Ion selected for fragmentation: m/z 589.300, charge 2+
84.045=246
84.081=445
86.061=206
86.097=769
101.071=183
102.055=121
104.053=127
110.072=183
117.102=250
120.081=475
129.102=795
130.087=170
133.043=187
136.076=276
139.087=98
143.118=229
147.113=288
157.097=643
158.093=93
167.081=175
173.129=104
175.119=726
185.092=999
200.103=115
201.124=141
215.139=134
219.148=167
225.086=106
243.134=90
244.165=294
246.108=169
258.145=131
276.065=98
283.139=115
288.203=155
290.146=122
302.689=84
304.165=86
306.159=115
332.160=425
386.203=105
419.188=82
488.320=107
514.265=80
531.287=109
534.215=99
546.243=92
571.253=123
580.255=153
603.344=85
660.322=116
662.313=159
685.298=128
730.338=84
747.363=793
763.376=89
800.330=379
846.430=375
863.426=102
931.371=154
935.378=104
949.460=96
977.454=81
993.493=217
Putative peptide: [+42.0106]-AAFVSEQQQK
ID confidence: 99%
PTMs: acetylation on the N-terminus
Chemical formula: C51H80N14O18
Monoisotopic mass: 1176.5775 Da
Cleavages seen: 5 of 9
Source protein: Integrin alpha-3 (ITGA3, P26006)
Taxon: Homo sapiens
Measured neutral mass: 1176.585 Da
Order not fixed by the main ion series: A1-A2, S5-E6
Peak assignments: 84.045 [immonium E-H2O], 84.081 [immonium K-NH3], 86.061 [a1], 101.071 [immonium Q], 102.055 [immonium E], 120.081 [immonium F], 129.102 [y1-H2O], 130.087 [y1-NH3], 147.113 [y1], 157.097 [a2], 167.081 [b2-H2O], 185.092 [b2], 258.145 [y2-NH3], 304.165 [a3], 332.160 [b3], 386.203 [y3-NH3], 514.265 [y4-NH3], 531.287 [y4], 730.338 [y6-NH3], 747.363 [y6], 846.430 [y7], 993.493 [y8]

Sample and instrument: The analysed material came from Homo sapiens. Conditions of this sample: strain: OVISE; material: cultured cells; genotype: ARID1A mutant with tet-inducible wild-type ARID1A; treatment: vehicle (DMSO); time: 96 h; medium: RPMI 1640 with 10% fetal calf serum. Peptides were generated by digestion with trypsin. Peptides were fragmented with HCD.